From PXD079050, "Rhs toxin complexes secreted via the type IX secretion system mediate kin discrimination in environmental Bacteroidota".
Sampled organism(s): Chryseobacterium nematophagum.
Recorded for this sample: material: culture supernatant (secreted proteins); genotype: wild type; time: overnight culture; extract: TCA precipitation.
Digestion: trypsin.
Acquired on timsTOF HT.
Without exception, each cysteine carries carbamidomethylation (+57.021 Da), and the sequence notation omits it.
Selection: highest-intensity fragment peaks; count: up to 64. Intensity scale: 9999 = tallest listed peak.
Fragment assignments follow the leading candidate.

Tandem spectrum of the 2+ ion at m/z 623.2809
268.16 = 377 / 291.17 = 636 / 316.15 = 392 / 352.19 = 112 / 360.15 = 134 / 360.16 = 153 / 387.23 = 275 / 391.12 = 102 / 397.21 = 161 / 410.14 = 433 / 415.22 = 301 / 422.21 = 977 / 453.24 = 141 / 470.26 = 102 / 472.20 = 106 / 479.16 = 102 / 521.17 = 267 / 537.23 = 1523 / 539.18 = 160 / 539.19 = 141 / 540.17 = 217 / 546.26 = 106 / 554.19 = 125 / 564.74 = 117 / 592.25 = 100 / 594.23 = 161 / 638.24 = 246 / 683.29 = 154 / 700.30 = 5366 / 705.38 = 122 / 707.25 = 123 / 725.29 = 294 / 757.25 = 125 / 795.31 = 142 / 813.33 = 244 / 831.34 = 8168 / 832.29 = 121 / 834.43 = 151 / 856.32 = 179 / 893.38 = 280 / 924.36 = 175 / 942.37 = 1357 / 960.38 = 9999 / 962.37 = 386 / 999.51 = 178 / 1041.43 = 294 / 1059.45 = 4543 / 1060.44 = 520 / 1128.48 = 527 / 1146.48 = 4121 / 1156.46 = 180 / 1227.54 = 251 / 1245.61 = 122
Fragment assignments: y3 at 291.17, y4 at 422.21, y5 at 537.23, y6 at 700.30, y7 at 831.34, y8 at 960.38, y9 at 1059.45, y10 at 1146.48, b4 at 415.22, b5 at 546.26, y7-H2O at 813.33, y8-H2O at 942.37, y9-H2O at 1041.43, y10-H2O at 1128.48, y10-H2O(2+) at 564.74, b3-H2O at 268.16, b4-H2O at 397.21, a4 at 387.23, internal SVE at 316.15, internal VEM at 360.16, internal MYD at 410.14, internal EMYD at 539.18
Possible identities: {"VSVEMYDMSGK": "very high, 99%"}
Modifications: none; Monoisotopic mass: 1244.5417 Da; Precursor error: +4.4 ppm; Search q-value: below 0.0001; Residues whose order the peaks leave open: S9-K11